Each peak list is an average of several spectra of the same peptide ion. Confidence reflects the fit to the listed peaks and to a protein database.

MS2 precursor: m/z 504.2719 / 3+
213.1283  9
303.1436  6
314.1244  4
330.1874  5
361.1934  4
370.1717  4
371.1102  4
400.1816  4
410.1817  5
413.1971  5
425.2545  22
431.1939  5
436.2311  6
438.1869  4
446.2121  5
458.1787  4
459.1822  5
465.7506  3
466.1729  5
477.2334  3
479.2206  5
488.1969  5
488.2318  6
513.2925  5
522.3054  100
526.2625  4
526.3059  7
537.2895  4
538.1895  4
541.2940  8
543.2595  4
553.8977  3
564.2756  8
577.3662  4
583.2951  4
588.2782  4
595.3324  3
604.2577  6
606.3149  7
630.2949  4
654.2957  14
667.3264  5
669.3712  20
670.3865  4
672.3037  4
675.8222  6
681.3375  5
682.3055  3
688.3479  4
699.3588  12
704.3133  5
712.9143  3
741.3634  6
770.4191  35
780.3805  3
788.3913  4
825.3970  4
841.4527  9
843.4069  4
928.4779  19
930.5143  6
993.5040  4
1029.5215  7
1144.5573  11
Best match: LGPVDTSATFPIHR
Posterior probability: 99%
Formula: C68H107N19O20
Explained intensity: 53%
Backbone bonds with an ion: 9 of 13
Source protein: ATP synthase subunit beta, chloroplastic (atpB, P00827)
Location: 121-134
Protein's organism: Zea mays
Residues the ladder does not order: G2-V4, I12-R14
Ions assigned:
mz,ion
213.1283,y3^2
413.1971,int. PVDT
425.2545,y3
522.3054,y4
564.2756,y10-NH3^2
583.2951,b6
669.3712,y5
699.3588,y13^2
741.3634,b8
770.4191,y6
841.4527,y7
928.4779,y8
1029.5215,y9
1144.5573,y10

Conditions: Species: Zea mays. Fragmentation used: CID.